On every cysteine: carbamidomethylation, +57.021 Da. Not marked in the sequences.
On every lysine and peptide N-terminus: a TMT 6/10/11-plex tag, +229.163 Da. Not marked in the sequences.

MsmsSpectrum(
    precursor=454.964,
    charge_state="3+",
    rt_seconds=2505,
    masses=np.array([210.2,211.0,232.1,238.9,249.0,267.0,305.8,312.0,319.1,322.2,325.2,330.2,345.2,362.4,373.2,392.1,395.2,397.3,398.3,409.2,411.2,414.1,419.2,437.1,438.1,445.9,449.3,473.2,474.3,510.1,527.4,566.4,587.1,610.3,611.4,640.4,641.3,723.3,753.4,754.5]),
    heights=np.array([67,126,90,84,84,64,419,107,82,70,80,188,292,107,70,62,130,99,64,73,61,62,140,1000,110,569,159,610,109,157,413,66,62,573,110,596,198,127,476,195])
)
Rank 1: LALILHQLGR
ID confidence: confident
Calculated mass: 1361.8710 Da | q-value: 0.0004 | From protein: Tetratricopeptide repeat protein 7B (TTC7B, Q86TV6) | Organism: Homo sapiens | Neutral mass: 1361.870 Da | Order not fixed by the main ion series: L1-A2, G9-R10
Annotation: 232.1 y2; 305.8 y5²⁺; 345.2 y3; 362.4 y6²⁺; 414.1 b2; 419.2 y7²⁺; 445.9 b6²⁺; 449.3 p-H2O³⁺; 473.2 y4; 474.3 y4 isotope; 510.1 b7²⁺; 527.4 b3; 566.4 b8²⁺; 610.3 y5; 611.4 y5 isotope; 640.4 b4; 641.3 b4 isotope; 723.3 y6; 753.4 b5; 754.5 b5 isotope

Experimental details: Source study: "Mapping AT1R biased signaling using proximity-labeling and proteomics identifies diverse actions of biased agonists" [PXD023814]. Sampled organism(s): Homo sapiens. The sample: material: cells (streptavidin-enriched proximity-labeled proteins); genotype: doxycycline-inducible AT1R-APEX overexpression; extract: biotin-streptavidin enrichment; method: TMT multiplexed labeling, Orbitrap. Protease: trypsin. Method used for fragmentation: CID. MS2 resolution: low (0.5 m/z tolerance).